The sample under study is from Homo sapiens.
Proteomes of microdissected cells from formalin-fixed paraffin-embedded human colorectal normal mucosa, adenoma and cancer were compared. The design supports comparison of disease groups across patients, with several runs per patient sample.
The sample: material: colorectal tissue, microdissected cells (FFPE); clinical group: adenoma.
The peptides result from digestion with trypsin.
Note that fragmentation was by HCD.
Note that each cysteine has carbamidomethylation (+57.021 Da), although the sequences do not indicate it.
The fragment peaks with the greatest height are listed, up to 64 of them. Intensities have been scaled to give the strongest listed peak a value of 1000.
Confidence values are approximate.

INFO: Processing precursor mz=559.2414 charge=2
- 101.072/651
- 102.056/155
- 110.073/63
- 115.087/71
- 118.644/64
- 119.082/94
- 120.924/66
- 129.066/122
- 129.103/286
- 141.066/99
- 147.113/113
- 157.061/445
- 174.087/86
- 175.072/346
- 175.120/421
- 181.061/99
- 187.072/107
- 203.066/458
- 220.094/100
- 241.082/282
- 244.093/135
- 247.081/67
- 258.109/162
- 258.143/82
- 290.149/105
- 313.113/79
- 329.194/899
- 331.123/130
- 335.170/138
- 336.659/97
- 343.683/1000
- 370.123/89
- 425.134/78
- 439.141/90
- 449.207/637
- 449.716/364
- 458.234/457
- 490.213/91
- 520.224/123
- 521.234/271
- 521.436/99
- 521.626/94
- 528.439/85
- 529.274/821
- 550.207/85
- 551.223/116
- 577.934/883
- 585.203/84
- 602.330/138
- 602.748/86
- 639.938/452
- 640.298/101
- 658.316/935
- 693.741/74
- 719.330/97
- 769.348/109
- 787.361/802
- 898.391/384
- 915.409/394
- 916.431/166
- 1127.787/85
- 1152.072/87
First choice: SDQEEAEGPR
Confidence: 99%
PTMs: none
Chemical formula: C43H68N14O21
Calculated monoisotopic mass: 1116.4683 Da
Error: -0.1 ppm
Explained intensity: 53%
Bonds covered: 7 of 9
Measured neutral mass: 1116.468 Da
Identified fragments: y_6+ (658.32), y_3+ (329.19), y_5+ (529.27), y_7+ (787.36), immonium Q (101.07), y_8-H2O++ (449.21), b_2+ (203.07), y_4+ (458.23), y_1+ (175.12), y_8+ (915.41), y_8-NH3+ (898.39), a_2+ (175.07), int. QE (258.11), immonium E (102.06), int. DQ (244.09), b_3+ (331.12), y_7-H2O+ (769.35), int. EG (187.07), y_6-H2O+ (640.30), b_3-H2O+ (313.11)